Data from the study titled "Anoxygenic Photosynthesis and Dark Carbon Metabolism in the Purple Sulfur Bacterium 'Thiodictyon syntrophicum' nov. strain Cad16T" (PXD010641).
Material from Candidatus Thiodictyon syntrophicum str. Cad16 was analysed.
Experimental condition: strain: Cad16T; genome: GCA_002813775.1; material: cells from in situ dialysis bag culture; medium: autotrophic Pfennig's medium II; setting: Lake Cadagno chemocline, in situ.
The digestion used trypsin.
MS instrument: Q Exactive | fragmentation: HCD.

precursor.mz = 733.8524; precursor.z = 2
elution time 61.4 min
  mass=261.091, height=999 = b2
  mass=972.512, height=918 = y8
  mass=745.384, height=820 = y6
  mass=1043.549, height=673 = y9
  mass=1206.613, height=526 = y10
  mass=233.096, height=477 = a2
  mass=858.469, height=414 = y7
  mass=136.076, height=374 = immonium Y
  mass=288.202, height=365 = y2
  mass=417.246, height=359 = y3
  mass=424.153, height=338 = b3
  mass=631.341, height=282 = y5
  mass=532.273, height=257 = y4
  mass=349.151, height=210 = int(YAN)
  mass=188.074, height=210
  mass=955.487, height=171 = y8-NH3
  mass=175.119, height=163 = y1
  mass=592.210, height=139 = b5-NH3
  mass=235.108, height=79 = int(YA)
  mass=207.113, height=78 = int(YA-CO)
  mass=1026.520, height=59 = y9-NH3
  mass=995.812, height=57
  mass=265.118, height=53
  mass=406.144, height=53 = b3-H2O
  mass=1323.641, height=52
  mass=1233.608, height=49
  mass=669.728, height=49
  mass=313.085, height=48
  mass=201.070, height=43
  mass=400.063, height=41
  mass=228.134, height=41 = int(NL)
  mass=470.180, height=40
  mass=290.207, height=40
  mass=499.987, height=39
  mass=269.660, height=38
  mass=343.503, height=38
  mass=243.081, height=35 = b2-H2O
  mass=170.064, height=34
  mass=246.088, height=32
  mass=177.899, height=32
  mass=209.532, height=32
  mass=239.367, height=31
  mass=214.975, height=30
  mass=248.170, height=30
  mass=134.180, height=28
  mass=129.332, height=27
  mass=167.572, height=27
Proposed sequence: MEYANLNVDEIR (confidence 99%)
Elemental formula: C62H99N17O22S
Theoretical neutral mass: 1465.6871 Da
Matched intensity: 88%
From protein: H-NS histone family protein (THSYN_07595, A0A2K8U5J4)
Protein's organism: Candidatus Thiodictyon
Residues the ladder does not order: M1-E2